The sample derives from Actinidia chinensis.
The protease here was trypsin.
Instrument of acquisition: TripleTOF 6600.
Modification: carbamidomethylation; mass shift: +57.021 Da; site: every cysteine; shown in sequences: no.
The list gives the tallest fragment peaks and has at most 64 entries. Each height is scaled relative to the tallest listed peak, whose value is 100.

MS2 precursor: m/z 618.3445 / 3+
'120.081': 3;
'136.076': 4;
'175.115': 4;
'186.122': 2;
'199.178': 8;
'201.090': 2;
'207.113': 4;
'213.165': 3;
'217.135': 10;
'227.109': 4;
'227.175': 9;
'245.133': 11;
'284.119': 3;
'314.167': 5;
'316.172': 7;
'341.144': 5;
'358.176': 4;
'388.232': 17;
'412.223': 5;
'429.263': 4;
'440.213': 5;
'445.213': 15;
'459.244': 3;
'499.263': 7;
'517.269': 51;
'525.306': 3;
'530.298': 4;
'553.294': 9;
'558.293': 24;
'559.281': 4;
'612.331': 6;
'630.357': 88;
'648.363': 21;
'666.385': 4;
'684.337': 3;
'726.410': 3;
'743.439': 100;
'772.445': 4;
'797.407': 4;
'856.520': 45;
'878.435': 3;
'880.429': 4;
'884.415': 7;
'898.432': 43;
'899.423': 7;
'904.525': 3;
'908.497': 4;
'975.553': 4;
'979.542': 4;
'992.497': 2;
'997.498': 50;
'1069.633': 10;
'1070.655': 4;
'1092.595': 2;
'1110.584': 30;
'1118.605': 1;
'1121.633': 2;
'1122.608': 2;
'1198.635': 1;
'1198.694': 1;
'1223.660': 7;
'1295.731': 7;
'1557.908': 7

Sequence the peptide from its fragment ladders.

The uncharged mass of the precursor at m/z 618.3445 (3+) is 1852.012 Da.

y ions, from the C-terminus, starting at water plus a proton (19.018):
y(n) 388.232: +369.214 = an unassigned stretch
y(n) 517.269: +129.037 = E
y(n) 630.357: +113.088 = L/I
y(n) 743.439: +113.082 = L/I
y(n) 856.520: +113.081 = L/I
y(n) 1069.633: +213.113 = possibly G + R, or N + V
y(n) 1198.694: +129.061 = E
y(n) 1295.731: +97.037 = P
Last y ion to whole peptide (MH+): 557.29 = an unassigned stretch

Reading the b ions from the N-terminus, with a proton (1.007) as the start:
b2 245.133: +244.126 = possibly F + P, or L/I + M
b3 316.172: +71.039 = A
b4 445.213: +129.041 = E
b5 558.293: +113.080 = L/I
b(n) 898.432: +340.139 = an unassigned stretch
b(n) 997.498: +99.066 = V
b(n) 1110.584: +113.086 = L/I
b(n) 1223.660: +113.076 = L/I

From b 898.432, y 1069.633 and the neutral mass: 114.04 = tentatively N, or G + G

These singly charged ions give only part of the sequence: (244.126 Da)AELPE(114.04 Da)VLLLE(369.214 Da). Any L could be I.

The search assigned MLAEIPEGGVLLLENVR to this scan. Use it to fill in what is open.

ML weighs 244.125, for the gap of 244.126.
GG weighs 114.043, for the gap of 114.04.
NVR weighs 369.212, for the gap of 369.214.
The whole peptide comes to 1852.013 Da, against 1852.012 measured.

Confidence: confident, 99%
Fragment assignments: 743.439 y(6); 630.357 y(5); 517.269 y(4); 997.498 b(10); 856.520 y(7); 898.432 b(9); 1110.584 b(11); 558.293 b(5); 648.363 y(12)++; 388.232 y(3); 445.213 b(4); 245.133 b(2); 217.135 a(2); 1069.633 y(10); 227.175 int(LL); 553.294 int(PEGGVL); 199.178 int(LL-CO); 316.172 b(3); 1223.660 b(12); 499.263 y(4)-H2O; 1295.731 y(12); 612.331 precursor-H2O+++; 341.144 int(PEGG); 440.213 int(PEGGV); 530.298 a(5); 880.429 b(9)-H2O; 726.410 y(6)-NH3; 1092.595 b(11)-H2O; 1198.694 y(11)